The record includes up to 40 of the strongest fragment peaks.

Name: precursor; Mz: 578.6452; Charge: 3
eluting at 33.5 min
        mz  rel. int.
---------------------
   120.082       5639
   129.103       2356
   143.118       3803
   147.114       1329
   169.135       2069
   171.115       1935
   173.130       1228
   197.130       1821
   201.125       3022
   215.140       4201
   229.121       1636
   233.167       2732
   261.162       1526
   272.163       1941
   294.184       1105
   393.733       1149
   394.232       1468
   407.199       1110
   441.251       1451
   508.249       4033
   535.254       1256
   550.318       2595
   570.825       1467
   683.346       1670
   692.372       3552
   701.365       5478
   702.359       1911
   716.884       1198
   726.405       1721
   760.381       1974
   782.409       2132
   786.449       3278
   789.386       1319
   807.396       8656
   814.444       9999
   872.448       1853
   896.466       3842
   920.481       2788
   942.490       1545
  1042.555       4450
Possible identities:
- GISREGTLLDLATEMK (confidence 0.99)
Modifications: none
Molecular formula: C73H128N20O26S
Error: +6.2 ppm
Intensity explained: 66%
Cleavages seen: 8 of 15
Protein: Protein RecA (recA, A0A1M6B8S5)
Neutral mass: 1732.914 Da
Peptide ends: one end was not made by the enzyme
Peak annotations: 129.103 [y1-H2O+] | 143.118 [a2+] | 147.114 [y1+] | 171.115 [b2+] | 173.130 [int IS-CO] | 197.130 [int TL-H2O] | 201.125 [int IS] | 215.140 [int TL] | 229.121 [int LD] | 272.163 [int GTL] | 407.199 [y3+] | 508.249 [y4+] | 683.346 [b7-H2O+] | 692.372 [y6+] | 701.365 [b7+] | 782.409 [y14++] | 786.449 [a8+] | 789.386 [y7-H2O+] | 807.396 [y7+] | 814.444 [b8+] | 920.481 [y8+] | 1042.555 [b10+]

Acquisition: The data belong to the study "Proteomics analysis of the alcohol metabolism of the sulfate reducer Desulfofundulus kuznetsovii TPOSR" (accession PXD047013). Sample: Desulfofundulus sp. TPOSR. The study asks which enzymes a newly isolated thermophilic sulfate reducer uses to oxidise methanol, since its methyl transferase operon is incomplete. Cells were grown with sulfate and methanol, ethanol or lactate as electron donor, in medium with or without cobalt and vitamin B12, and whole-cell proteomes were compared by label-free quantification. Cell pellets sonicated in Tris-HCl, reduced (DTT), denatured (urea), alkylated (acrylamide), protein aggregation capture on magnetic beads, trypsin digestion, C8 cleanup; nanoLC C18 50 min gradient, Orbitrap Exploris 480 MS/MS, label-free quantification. Conditions of this sample: strain: TPOSR (DSM 110707); genome: GCF_011393055.1; material: cells; time: mid-exponential phase. Proteins were proteolysed with trypsin. Acquired on Orbitrap Exploris 480 with HCD.